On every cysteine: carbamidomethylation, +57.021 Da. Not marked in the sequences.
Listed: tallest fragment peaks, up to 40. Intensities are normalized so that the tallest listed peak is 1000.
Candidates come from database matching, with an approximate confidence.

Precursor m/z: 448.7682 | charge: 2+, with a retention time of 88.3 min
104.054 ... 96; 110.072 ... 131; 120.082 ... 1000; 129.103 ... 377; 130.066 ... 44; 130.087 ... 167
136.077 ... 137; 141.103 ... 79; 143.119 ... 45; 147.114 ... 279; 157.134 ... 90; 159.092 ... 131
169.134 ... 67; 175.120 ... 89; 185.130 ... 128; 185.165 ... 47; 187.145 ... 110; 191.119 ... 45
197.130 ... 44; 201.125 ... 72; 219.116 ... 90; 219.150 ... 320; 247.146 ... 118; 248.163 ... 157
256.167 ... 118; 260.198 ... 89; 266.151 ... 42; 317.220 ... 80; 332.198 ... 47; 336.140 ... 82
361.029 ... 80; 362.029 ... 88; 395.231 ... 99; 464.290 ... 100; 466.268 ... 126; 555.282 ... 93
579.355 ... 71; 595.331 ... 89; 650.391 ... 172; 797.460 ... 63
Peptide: VFAIAFTK
How sure: 0.99
Chemical formula: C45H69N9O10
Calculated monoisotopic mass: 895.5167 Da
Matched intensity: 65%
Source protein: Small ribosomal subunit protein eS1 (RPS1, P40910)
Protein positions: 137-144
Species: Candida albicans
Assignments:
120.082,immonium F
129.103,y1-H2O
130.087,y1-NH3
147.114,y1
157.134,internal AI-CO
185.130,internal AI
191.119,internal FA-CO
219.116,internal FA
219.150,a2
247.146,b2
248.163,y2
256.167,internal AIA
332.198,internal FAI
395.231,y3
466.268,y4
579.355,y5
650.391,y6
797.460,y7

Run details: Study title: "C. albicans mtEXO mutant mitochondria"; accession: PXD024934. The sample comes from Candida albicans. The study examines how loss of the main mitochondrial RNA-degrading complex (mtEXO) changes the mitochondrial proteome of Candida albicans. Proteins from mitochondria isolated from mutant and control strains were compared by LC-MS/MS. Sample details: material: isolated mitochondria; extract: FASP trypsin digest. Proteins were digested with trypsin. Precursors were fragmented using HCD; instrument: LTQ Orbitrap Elite.